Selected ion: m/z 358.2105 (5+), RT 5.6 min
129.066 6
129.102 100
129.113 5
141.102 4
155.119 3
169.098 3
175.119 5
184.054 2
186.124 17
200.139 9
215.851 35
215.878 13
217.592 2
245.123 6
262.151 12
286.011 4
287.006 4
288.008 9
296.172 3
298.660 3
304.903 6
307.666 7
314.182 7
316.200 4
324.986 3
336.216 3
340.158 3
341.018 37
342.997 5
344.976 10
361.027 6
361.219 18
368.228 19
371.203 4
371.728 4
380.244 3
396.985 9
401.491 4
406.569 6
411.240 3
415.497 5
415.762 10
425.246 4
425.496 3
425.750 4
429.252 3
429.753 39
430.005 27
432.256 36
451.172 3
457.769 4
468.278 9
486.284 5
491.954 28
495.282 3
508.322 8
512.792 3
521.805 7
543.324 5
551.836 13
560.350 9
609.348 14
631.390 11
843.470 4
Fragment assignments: y1 at 175.12, y2 at 262.15, y3 at 361.22, y4 at 432.26, y5 at 560.35, y6 at 631.39, y6^2 at 316.20, y7^2 at 380.24, y8^2 at 415.76, y10^2 at 508.32, y11^2 at 551.84, y11^3 at 368.23, y12^2 at 609.35, y12^3 at 406.57, y14^3 at 468.28, y15^3 at 491.95, b2 at 129.07, b4 at 314.18, y2-NH3 at 245.12, y5-NH3 at 543.32, y7-NH3^2 at 371.73, b4-H2O at 296.17, imm R at 129.11
Matches:
* AGGKAGKDSGKAKAKAVSR	very strong
Chemical formula: C74H135N27O24
Precursor error: -0.7 ppm
Bond coverage: 14 of 18
Taxon: Hermetia illucens
Neutral mass: 1786.016 Da
Residues whose order the peaks leave open: A1-G2, G3-K4, G6-K7, G10-K11

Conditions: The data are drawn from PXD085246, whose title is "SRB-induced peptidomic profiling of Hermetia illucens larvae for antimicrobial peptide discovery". Sample source (organism): Hermetia illucens. Sample details: material: whole larvae; time: fifth-instar larvae, 24 h after challenge; treatment: untreated control; extract: 8 M urea lysate, ultrafiltration filtrate (peptides). The peptides were analyzed without enzymatic digestion. Acquisition details: instrument Q Exactive HF-X, fragmentation HCD.